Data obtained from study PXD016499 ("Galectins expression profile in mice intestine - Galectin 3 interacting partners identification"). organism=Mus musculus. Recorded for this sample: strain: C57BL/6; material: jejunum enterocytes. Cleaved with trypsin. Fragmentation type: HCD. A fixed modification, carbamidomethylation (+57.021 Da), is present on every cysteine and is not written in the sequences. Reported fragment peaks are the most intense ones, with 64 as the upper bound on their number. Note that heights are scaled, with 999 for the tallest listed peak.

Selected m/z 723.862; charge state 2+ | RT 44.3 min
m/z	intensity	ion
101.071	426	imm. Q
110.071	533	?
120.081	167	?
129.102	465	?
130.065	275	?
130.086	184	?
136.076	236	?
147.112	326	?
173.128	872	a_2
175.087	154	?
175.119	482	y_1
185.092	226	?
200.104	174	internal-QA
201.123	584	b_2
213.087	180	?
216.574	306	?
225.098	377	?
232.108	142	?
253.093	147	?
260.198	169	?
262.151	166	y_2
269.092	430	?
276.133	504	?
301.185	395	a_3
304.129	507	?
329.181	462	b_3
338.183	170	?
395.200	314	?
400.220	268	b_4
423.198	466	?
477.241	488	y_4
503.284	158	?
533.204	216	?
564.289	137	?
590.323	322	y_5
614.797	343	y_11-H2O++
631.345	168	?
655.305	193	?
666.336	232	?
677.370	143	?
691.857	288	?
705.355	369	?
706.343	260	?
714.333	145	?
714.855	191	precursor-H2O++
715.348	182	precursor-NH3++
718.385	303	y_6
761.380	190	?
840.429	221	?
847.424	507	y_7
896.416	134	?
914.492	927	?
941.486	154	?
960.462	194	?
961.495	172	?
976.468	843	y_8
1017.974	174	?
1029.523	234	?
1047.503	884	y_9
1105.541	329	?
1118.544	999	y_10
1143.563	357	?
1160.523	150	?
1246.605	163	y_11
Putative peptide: SLQAAEEQLSQSR
Reliability: 99%
Other possibilities: n/a
Modified residues: none; Molecular formula: C58H99N19O24; Matched intensity: 43%; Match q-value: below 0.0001; Order taken from the database: S1-L2, S10-Q11